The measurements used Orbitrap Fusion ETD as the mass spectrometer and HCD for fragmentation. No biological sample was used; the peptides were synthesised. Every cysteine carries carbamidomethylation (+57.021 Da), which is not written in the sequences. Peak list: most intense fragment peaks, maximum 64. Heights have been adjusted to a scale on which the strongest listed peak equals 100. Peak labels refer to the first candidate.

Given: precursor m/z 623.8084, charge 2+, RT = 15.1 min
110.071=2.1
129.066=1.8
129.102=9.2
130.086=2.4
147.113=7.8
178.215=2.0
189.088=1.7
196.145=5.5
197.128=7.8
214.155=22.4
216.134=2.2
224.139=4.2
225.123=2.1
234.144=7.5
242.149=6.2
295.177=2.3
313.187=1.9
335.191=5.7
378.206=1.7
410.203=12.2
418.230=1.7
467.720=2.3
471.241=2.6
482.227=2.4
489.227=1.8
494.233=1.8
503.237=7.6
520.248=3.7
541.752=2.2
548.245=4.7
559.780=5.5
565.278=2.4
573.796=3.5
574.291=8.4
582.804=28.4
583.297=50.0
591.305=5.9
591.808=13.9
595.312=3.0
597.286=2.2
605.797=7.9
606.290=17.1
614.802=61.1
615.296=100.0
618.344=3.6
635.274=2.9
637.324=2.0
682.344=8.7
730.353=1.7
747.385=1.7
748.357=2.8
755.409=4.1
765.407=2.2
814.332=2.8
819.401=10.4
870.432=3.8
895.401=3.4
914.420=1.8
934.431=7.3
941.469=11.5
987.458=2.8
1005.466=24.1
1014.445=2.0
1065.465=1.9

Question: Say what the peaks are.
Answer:
- 147.113: y_1
- 234.144: y_2
- 335.191: y_3
- 482.227: y_4
- 595.312: y_5
- 682.344: y_6
- 819.401: y_7
- 410.203: y_7^2
- 934.431: y_8
- 467.720: y_8^2
- 1005.466: y_9
- 503.237: y_9^2
- 559.780: y_10^2
- 242.149: b_2
- 313.187: b_3
- 565.278: b_5
- 129.102: y_1-18
- 130.086: y_1-17
- 216.134: y_2-18
- 418.230: y_4-64
- 618.344: y_6-64
- 755.409: y_7-64
- 378.206: y_7-64^2
- 870.432: y_8-64
- 941.469: y_9-64
- 987.458: y_9-18
- 471.241: y_9-64^2
- 494.233: y_9-18^2
- 224.139: b_2-18
- 225.123: b_2-17
- 295.177: b_3-18
- 548.245: b_5-17
- 635.274: b_6-17
- 747.385: b_7-18
- 748.357: b_7-17
- 895.401: b_8-17
- 541.752: b_10-18^2
- 214.155: a_2
- 591.808: precursor-64^2
- 614.802: precursor-18^2
- 615.296: precursor-17^2
- 189.088: int(TS)
- 110.071: immonium H

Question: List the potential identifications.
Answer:
1. QIADHSLM[Oxidation]TSK (0.99)

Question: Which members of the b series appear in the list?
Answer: b2, b3 and b5.

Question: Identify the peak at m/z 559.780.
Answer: m/z 559.780 is labelled y_10^2, which refers to the last 10 residues (IADHSLMTSK), charge 2+.

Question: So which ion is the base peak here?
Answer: m/z 615.296, ion precursor-17^2, the whole peptide after loss of ammonia.